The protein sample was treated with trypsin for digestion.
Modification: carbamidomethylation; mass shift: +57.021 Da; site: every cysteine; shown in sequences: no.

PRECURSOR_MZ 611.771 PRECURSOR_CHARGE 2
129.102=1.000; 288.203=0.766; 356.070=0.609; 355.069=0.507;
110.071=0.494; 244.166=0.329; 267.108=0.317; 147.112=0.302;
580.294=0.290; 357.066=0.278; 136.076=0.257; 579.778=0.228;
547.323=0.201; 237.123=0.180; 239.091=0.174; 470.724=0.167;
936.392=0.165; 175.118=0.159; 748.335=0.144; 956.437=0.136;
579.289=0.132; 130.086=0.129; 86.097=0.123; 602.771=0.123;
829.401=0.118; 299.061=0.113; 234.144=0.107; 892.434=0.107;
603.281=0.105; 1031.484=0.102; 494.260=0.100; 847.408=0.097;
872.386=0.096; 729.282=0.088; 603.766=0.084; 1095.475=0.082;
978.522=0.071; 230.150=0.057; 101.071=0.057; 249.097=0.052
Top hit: HETVDM[Oxidation]PYSK
Certainty: 90%
Modified residues: oxidation on M6
Elemental formula: C52H79N13O19S
Matched intensity: 40%
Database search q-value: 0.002
Observed mass: 1221.527 Da
Order not fixed by the main ion series: H1-E2, T3-M6, P7-Y8
Ions assigned:
129.102=1.000 (y1-H2O+); 288.203=0.766 (unassigned); 356.070=0.609 (unassigned); 355.069=0.507 (unassigned);
110.071=0.494 (H immonium); 244.166=0.329 (unassigned); 267.108=0.317 (b2+); 147.112=0.302 (y1+);
580.294=0.290 (unassigned); 357.066=0.278 (unassigned); 136.076=0.257 (Y immonium); 579.778=0.228 (p-CH4SO++);
547.323=0.201 (unassigned); 237.123=0.180 (unassigned); 239.091=0.174 (unassigned); 470.724=0.167 (unassigned);
936.392=0.165 (unassigned); 175.118=0.159 (unassigned); 748.335=0.144 (unassigned); 956.437=0.136 (y8+);
579.289=0.132 (unassigned); 130.086=0.129 (y1-NH3+); 86.097=0.123 (unassigned); 602.771=0.123 (p-H2O++);
829.401=0.118 (unassigned); 299.061=0.113 (unassigned); 234.144=0.107 (y2+); 892.434=0.107 (y8-CH4SO+);
603.281=0.105 (unassigned); 1031.484=0.102 (unassigned); 494.260=0.100 (y4+); 847.408=0.097 (unassigned);
872.386=0.096 (unassigned); 729.282=0.088 (b6+); 603.766=0.084 (unassigned); 1095.475=0.082 (unassigned);
978.522=0.071 (unassigned); 230.150=0.057 (unassigned); 101.071=0.057 (unassigned); 249.097=0.052 (b2-H2O+)